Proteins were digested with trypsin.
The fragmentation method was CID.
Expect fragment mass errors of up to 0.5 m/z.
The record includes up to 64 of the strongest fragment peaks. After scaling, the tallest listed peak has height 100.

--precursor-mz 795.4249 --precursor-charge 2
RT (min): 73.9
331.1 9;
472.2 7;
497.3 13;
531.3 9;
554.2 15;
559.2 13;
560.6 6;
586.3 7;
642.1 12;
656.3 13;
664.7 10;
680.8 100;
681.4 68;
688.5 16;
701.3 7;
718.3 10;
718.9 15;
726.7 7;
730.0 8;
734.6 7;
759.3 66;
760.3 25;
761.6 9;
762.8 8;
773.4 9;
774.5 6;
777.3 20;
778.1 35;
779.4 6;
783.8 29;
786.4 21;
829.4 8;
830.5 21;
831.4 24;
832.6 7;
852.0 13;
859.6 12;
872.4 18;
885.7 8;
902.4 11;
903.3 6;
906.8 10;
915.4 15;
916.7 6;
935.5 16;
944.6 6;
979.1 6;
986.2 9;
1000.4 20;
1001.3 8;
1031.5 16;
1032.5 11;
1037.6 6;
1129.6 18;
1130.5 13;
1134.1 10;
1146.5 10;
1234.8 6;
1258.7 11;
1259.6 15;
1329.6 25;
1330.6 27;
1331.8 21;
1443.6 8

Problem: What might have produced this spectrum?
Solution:
1. LFAEEQLAEDLALK | 0.99

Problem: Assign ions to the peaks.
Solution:
m/z 331.1: y3
m/z 559.2: y5
m/z 759.3: y7
m/z 872.4: y8
m/z 1000.4: y9
m/z 1129.6: y10
m/z 1258.7: y11
m/z 1329.6: y12
m/z 718.3: b6
m/z 831.4: b7
m/z 902.4: b8
m/z 1031.5: b9
m/z 1146.5: b10
m/z 1259.6: b11
m/z 1330.6: b12
m/z 1443.6: b13
m/z 730.0: y13-18(2+)
m/z 701.3: b6-17
m/z 786.4: precursor-18(2+)
m/z 760.3: y7+i
m/z 832.6: b7+i
m/z 903.3: b8+i
m/z 1001.3: y9+i
m/z 1032.5: b9+i
m/z 1130.5: y10+i

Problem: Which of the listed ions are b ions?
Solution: b6, b7, b8, b9, b10, b11, b12 and b13.

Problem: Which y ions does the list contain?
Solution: y3, y5, y7, y8, y9, y10, y11 and y12.

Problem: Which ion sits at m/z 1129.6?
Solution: At m/z 1129.6 the ion is y10, which denotes the last 10 residues (EQLAEDLALK), charge 1+.

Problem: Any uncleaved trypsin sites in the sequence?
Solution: The peptide contains none.